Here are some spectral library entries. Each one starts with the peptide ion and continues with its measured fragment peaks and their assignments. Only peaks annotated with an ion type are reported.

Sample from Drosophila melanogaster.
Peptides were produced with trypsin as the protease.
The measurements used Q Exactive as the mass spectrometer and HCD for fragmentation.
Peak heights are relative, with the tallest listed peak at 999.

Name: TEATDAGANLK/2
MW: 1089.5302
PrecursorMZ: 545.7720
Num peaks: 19
102.055 166 E immonium
129.102 492 y1-H2O
130.086 178 y1-NH3
147.113 242 y1
203.103 999 a2
213.087 81 b2-H2O
231.098 698 b2
260.196 64 y2
274.138 62 a3
302.133 103 b3
357.212 63 y3-NH3
374.243 119 y3
445.273 66 y4
502.301 201 y5
573.334 288 y6
688.362 195 y7
789.410 248 y8
842.430 71 y9-H2O
860.446 491 y9
P(correct): 99%

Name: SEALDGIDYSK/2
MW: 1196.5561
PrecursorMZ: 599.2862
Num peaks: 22
102.055 75 E immonium
129.102 249 y1-H2O
130.086 124 y1-NH3
136.076 165 Y immonium
147.113 205 y1
157.134 157 int AL-CO
185.128 84 int AL
189.087 661 a2
201.123 142 int LD-CO
217.082 999 b2
229.118 47 int LD
234.145 176 y2
251.103 48 int YS
286.137 108 int LDG
288.119 441 b3
397.208 216 y3
401.164 80 int DGID
512.235 220 y4
682.339 283 y6
797.367 363 y7
910.452 172 y8
981.488 213 y9
P(correct): 99%